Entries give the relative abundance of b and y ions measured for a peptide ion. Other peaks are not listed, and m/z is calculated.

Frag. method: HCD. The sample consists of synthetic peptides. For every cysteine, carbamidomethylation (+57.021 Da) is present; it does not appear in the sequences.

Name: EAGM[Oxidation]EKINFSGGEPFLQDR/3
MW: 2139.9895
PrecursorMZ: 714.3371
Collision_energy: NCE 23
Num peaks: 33
175.119 3 y1
201.087 3 b2
290.146 4 y2
388.208 83 y6(2+)
405.144 1 b4
418.204 7 y3
445.208 1 b8(2+)
481.241 1 y8(2+)
518.742 4 b9(2+)
531.289 8 y4
534.186 1 b5
553.267 8 y10(2+)
562.258 5 b10(2+)
590.769 2 b11(2+)
619.280 6 b12(2+)
626.801 3 y11(2+)
678.357 8 y5
683.801 17 b13(2+)
732.327 1 b14(2+)
775.410 100 y6
868.934 2 y15(2+)
889.408 5 b8
904.452 4 y7
942.451 1 y16(2+)
961.474 7 y8
970.962 8 y17(2+)
1018.495 23 y9
1036.477 5 b9
1105.527 12 y10
1123.509 3 b10
1180.530 1 b11
1237.552 2 b12
1366.594 10 b13

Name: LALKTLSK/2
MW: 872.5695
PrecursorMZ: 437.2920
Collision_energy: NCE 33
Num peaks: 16
147.113 30 y1
185.128 68 b2
234.145 45 y2
288.689 6 y5(2+)
298.213 4 b3
345.231 29 y6(2+)
347.229 24 y3
380.750 61 y7(2+)
426.307 4 b4
448.277 78 y4
527.355 19 b5
576.372 81 y5
640.439 5 b6
689.456 100 y6
727.471 4 b7
760.493 79 y7

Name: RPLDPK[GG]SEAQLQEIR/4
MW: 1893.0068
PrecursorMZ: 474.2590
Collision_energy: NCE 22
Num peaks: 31
175.119 9 y1
241.640 8 b4(2+)
254.161 8 b2
273.156 7 y4(2+)
288.203 17 y2
329.698 15 y5(2+)
367.245 12 b3
370.196 4 b9(3+)
393.727 3 y6(2+)
411.235 23 b6(2+)
412.883 6 b10(3+)
417.246 70 y3
429.246 5 y7(2+)
450.577 3 b11(3+)
471.588 3 y11(3+)
482.272 90 b4
493.263 2 b12(3+)
493.767 1 y8(2+)
519.272 13 b8(2+)
537.283 12 y9(2+)
545.304 96 y4
554.791 29 b9(2+)
579.325 1 b5
618.820 100 b10(2+)
658.388 48 y5
675.362 27 b11(2+)
706.878 22 y11(2+)
739.392 3 b12(2+)
786.447 4 y6
821.463 2 b6
857.484 4 y7

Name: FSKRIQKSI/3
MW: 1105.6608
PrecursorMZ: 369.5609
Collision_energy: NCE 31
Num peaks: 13
132.102 35 y1
219.134 56 y2
235.108 11 b2
347.229 17 y3
372.740 4 y6(2+)
436.787 24 y7(2+)
444.774 35 b7(2+)
480.303 100 y8(2+)
488.290 15 b8(2+)
519.304 13 b4
632.388 12 b5
744.473 14 y6
760.446 34 b6

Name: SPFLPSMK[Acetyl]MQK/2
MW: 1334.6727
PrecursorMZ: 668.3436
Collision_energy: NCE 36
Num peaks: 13
147.113 5 y1
185.092 55 b2
275.171 10 y2
332.160 83 b3
406.212 14 y3
445.245 8 b4
446.225 10 y7(2+)
576.317 15 y4
707.358 11 y5
794.390 15 y6
891.443 100 y7
1004.527 13 y8
1151.595 6 y9